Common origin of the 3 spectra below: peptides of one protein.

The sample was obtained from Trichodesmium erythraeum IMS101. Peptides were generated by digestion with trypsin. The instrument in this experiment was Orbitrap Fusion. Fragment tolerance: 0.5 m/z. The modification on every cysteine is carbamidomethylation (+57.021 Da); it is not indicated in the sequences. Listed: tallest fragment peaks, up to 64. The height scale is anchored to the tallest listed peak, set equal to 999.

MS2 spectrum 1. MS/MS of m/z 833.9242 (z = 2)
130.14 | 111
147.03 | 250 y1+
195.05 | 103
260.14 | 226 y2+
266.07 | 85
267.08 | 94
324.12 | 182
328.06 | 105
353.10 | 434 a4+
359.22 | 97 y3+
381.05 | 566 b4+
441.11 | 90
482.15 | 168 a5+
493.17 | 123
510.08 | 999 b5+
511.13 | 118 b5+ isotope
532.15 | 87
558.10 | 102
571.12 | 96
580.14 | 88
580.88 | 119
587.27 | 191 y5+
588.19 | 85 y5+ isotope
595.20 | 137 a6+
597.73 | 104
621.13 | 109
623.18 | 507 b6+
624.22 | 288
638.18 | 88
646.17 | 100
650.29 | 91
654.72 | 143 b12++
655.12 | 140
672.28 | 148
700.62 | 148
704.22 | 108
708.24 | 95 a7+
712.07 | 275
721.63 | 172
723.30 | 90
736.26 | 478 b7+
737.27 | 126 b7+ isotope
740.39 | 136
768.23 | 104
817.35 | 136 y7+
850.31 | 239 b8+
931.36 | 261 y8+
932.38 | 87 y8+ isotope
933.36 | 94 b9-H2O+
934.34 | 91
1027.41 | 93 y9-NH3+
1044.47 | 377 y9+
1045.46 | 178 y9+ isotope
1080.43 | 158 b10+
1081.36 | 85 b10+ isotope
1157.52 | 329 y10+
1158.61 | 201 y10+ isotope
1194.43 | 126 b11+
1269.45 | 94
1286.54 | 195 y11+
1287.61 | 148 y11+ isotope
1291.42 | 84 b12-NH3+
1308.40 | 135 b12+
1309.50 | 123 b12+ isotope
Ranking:
#1 DAGHELLNTENNVIK, probability 99%

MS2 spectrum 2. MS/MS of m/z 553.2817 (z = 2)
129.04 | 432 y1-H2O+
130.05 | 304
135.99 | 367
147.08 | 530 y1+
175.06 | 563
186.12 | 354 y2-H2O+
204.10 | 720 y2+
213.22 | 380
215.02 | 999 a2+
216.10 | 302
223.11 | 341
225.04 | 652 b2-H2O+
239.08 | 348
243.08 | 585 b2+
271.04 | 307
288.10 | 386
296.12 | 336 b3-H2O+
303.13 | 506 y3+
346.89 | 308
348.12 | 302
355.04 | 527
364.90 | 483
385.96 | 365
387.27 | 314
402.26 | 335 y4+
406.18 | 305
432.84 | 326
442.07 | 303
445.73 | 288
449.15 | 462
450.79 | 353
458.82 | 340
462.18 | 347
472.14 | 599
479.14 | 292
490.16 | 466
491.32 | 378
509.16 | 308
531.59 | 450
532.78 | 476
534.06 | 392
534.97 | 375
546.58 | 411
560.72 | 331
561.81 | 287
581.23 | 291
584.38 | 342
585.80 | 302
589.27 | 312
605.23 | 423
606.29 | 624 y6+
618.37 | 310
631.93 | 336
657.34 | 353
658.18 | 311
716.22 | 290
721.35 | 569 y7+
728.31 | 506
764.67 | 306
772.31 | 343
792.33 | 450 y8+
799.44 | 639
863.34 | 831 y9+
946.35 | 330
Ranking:
#1 ELAADM[+15.9949]GVVGK, probability 99%

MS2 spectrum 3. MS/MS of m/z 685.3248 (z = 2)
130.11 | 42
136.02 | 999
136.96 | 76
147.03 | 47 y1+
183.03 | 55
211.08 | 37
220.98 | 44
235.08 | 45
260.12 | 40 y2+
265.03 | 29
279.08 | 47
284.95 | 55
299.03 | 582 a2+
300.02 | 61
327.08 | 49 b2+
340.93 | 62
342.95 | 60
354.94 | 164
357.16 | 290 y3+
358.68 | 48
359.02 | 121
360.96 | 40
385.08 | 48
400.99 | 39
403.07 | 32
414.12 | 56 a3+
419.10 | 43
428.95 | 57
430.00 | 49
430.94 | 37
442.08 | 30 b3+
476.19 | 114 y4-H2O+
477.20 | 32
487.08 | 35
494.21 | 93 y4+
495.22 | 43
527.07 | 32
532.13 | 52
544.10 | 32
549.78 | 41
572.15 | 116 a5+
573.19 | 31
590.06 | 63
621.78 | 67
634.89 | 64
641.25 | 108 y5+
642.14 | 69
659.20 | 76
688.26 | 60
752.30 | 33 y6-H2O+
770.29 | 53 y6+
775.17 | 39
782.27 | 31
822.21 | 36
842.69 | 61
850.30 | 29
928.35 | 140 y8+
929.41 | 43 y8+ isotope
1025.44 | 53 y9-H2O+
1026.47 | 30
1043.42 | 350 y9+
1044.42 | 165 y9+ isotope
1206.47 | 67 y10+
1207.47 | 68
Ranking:
#1 YYDGTEFHPIK, probability 99%

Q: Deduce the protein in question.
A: Uncharacterized protein (Tery_4957, Q10V53).

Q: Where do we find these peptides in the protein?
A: DAGHELLNTENNVIK (86-100), ELAADMGVVGK (246-256), YYDGTEFHPIK (419-429).

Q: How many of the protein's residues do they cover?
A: 8% coverage, from 37 of 452 residues.